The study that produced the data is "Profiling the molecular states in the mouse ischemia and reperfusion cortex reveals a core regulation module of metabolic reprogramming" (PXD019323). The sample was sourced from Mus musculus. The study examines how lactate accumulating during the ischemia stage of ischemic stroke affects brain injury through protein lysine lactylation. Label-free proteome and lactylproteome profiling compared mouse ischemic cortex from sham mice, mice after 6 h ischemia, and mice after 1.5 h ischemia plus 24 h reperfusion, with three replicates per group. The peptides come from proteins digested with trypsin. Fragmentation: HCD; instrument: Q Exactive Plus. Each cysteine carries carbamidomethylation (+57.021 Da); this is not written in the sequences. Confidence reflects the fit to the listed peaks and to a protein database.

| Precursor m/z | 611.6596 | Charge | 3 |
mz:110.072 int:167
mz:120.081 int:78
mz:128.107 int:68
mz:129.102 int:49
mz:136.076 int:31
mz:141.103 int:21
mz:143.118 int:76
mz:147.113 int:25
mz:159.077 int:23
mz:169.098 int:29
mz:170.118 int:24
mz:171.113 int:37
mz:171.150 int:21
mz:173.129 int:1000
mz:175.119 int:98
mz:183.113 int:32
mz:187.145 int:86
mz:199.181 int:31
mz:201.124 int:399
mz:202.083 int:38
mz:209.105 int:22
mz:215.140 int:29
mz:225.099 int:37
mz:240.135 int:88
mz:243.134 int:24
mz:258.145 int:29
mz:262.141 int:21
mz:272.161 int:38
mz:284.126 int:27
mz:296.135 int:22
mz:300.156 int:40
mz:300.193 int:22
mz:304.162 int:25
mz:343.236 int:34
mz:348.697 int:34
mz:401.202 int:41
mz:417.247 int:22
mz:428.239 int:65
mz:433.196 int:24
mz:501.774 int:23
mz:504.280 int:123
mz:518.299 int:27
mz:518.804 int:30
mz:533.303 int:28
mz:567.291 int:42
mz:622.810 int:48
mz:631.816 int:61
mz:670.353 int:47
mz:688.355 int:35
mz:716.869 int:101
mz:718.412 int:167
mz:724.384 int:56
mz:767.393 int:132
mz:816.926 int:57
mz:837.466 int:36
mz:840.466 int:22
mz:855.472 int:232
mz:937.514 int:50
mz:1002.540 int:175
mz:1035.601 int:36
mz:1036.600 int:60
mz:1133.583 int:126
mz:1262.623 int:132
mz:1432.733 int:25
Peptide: TVVTGIEMFHK(+86.04)SLER [90%]
Modifications: hydroxyisobutyrylation on K11
Chemical formula: C81H133N21O25S
Precursor mass error: +3.7 ppm
Organism: Mus musculus
Precursor neutral mass: 1831.957 Da
Stretches of unproven order: T1-V2
Ion assignments: y1 = 175.119, y2 = 304.162, y3 = 417.247, y4 = 504.280, y5 = 718.412, y6 = 855.472, y6++ = 428.239, y7 = 1002.540, y7++ = 501.774, y8 = 1133.583, y8++ = 567.291, y9 = 1262.623, y9++ = 631.816, y10++ = 688.355, y11 = 1432.733, y11++ = 716.869, y12++ = 767.393, y13++ = 816.926, b2 = 201.124, b3 = 300.193, y6-H2O = 837.466, y9-H2O++ = 622.810, b2-H2O = 183.113, a2 = 173.129, internal GI-CO = 143.118, internal TG = 159.077, internal GI = 171.113, internal IE-CO = 215.140, internal VTG-H2O = 240.135, internal IE = 243.134, internal VTG = 258.145, internal TGI = 272.161, internal GIE = 300.156, internal TGIE = 401.202, imm H = 110.072, imm F = 120.081